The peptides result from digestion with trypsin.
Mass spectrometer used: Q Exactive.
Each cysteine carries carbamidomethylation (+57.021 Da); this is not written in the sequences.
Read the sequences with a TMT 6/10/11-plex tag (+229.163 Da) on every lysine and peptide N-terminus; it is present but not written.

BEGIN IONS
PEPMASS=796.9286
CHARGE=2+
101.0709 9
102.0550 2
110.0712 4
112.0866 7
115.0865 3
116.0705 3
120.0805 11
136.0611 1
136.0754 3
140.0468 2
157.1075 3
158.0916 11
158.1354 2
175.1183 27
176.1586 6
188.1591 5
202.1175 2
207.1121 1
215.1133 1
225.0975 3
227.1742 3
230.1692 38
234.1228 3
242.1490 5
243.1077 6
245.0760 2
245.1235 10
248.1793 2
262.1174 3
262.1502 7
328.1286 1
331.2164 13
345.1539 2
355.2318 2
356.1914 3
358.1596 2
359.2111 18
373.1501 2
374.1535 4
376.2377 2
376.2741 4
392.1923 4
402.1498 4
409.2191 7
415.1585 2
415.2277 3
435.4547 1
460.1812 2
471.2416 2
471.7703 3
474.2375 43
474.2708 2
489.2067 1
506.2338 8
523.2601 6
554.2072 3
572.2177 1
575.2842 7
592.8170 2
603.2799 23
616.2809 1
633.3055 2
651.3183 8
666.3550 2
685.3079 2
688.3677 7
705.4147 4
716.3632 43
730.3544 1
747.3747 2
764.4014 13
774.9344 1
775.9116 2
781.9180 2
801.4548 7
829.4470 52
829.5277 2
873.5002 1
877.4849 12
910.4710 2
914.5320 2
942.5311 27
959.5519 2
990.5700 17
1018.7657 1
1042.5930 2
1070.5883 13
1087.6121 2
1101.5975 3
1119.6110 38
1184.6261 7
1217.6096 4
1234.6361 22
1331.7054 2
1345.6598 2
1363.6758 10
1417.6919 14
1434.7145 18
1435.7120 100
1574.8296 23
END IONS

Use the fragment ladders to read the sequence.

At charge 2+, a precursor m/z of 796.9286 gives a neutral mass of 1591.843 Da.

y series, read from the C-terminus, beginning at water plus a proton (19.018):
y1 175.1183: +156.1005 = R
y2 262.1502: +87.0319 = S
y3 409.2191: +147.0689 = F
y4 523.2601: +114.0410 = N
y5 651.3183: +128.0582 = Q
y6 764.4014: +113.0831 = L/I
y7 877.4849: +113.0835 = L/I
y8 990.5700: +113.0851 = L/I
y9 1119.6110: +129.0410 = E
y10 1234.6361: +115.0251 = D
Between the last y ion and the whole peptide (MH+): 358.21 = E with the terminal +229.16

b ions, from the N-terminus, starting at a proton (1.007):
b1 359.2111: +358.2038 = E with the terminal +229.16
b2 474.2375: +115.0264 = D
b3 603.2799: +129.0424 = E
b4 716.3632: +113.0833 = L/I
b5 829.4470: +113.0838 = L/I
b6 942.5311: +113.0841 = L/I
b7 1070.5883: +128.0572 = Q
b8 1184.6261: +114.0378 = N
b9 1331.7054: +147.0793 = F
From: last b ion; to: whole peptide (MH+ - H2O); difference: 243.13 = a gap (could be R + S, in either order)

Answer: the peptide is EDELLLQNFSR, with calculated mass 1591.841 Da. These steps cannot tell L from I.

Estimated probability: 99%
Ion assignments:
101.0709	Q immonium
102.0550	E immonium
112.0866	R-NH3 immonium
120.0805	F immonium
157.1075	y1-H2O
158.0916	y1-NH3
175.1183	y1
215.1133	int(QN-CO)
227.1742	int(LL)
230.1692	whole tag
234.1228	int(NF-CO)
242.1490	int(LQ)
243.1077	int(QN)
245.0760	int(DE)
245.1235	y2-NH3
262.1174	int(NF)
262.1502	y2
331.2164	a1
355.2318	int(LLQ)
356.1914	int(LQN)
358.1596	int(DEL)
359.2111	b1
392.1923	y3-NH3
409.2191	y3
471.2416	int(DELL)
474.2375	b2
506.2338	y4-NH3
523.2601	y4
575.2842	a3
603.2799	b3
633.3055	y5-H2O
651.3183	y5
688.3677	a4
716.3632	b4
747.3747	y6-NH3
764.4014	y6
801.4548	a5
829.4470	b5
877.4849	y7
914.5320	a6
942.5311	b6
990.5700	y8
1042.5930	a7
1070.5883	b7
1101.5975	y9-H2O
1119.6110	y9
1184.6261	b8
1217.6096	y10-NH3
1234.6361	y10
1331.7054	b9